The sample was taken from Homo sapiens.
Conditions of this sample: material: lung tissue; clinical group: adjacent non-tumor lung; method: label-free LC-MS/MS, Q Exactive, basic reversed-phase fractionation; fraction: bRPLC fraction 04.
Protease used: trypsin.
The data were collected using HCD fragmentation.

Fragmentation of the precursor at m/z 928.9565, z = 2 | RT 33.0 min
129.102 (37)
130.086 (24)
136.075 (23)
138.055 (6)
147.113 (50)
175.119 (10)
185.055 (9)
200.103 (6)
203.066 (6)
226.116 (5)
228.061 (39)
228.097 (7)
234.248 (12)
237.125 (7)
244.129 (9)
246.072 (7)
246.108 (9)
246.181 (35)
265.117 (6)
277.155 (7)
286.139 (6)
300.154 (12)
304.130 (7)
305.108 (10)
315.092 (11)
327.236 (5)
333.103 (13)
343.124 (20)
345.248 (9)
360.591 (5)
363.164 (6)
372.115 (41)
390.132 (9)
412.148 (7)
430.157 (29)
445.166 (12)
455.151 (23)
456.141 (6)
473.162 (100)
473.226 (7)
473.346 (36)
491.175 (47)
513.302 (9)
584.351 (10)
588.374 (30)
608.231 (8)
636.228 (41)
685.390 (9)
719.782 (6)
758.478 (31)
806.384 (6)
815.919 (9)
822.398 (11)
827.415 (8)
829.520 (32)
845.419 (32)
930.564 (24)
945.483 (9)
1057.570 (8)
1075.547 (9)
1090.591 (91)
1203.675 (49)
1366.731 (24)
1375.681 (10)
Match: (carb)-SDSGTYIC(cam)TAGIDKVVK 0.99
Chemical formula: C78H129N21O29S
Bonds covered: 14 of 16
Source protein: Platelet endothelial cell adhesion molecule (PECAM1, P16284)
Residues: 379-395
Protein's organism: Homo sapiens
Measured neutral mass: 1855.898 Da
Labelled peaks:
- y1-H2O, 129.102
- y1-NH3, 130.086
- Y immonium, 136.075
- y1, 147.113
- internal DS-H2O, 185.055
- internal DS, 203.066
- b2-H2O, 228.061
- internal SGT-H2O, 228.097
- internal TY-CO, 237.125
- internal DK, 244.129
- b2, 246.072
- internal SGT, 246.108
- y2, 246.181
- internal TY, 265.117
- internal YI, 277.155
- internal GID, 286.139
- a3, 305.108
- b3-H2O, 315.092
- b3, 333.103
- y3, 345.248
- b4-H2O, 372.115
- b4, 390.132
- b5-H2O, 473.162
- y4, 473.346
- b5, 491.175
- y5, 588.374
- b6-H2O, 636.228
- y7, 758.478
- b15²⁺, 806.384
- y8, 829.520
- y9, 930.564
- y10, 1090.591
- y11, 1203.675
- y12, 1366.731